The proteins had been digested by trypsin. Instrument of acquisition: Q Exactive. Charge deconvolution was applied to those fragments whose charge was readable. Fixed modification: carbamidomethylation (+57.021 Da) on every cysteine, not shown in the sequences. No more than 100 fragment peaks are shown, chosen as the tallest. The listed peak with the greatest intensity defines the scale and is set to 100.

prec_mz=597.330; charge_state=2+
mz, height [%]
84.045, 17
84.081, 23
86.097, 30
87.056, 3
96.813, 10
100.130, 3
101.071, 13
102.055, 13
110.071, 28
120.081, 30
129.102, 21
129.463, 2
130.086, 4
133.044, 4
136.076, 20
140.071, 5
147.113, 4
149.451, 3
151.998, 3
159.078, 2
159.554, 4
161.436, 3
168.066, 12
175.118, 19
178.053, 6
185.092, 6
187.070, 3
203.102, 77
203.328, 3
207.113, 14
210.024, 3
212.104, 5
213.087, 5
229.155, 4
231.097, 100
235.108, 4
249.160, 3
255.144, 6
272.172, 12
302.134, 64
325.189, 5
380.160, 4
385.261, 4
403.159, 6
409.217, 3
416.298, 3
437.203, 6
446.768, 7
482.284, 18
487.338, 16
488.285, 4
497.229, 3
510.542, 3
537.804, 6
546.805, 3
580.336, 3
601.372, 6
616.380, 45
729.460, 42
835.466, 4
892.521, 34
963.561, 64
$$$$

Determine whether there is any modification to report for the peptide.
No, there is none to report.

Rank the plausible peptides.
{"TEAYLEAIRK": "99%"}

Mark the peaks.
b2 at 231.097, a2 at 203.102, y8 at 963.561, b3 at 302.134, y5 at 616.380, y6 at 729.460, y7 at 892.521, L/I immonium at 86.097, K-NH3 immonium at 84.081, y1-H2O at 129.102, Y immonium at 136.076, y8++ at 482.284, E-H2O immonium at 84.045, y4 at 487.338, int(AY-CO) at 207.113, E immonium at 102.055, y7++ at 446.768, y9-H2O++ at 537.804, b2-H2O at 213.087, int(AY) at 235.108, y1 at 147.113, y1-NH3 at 130.086, y9++ at 546.805, y3 at 416.298

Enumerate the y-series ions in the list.
y1, y3, y4, y5, y6, y7, y8 and y9.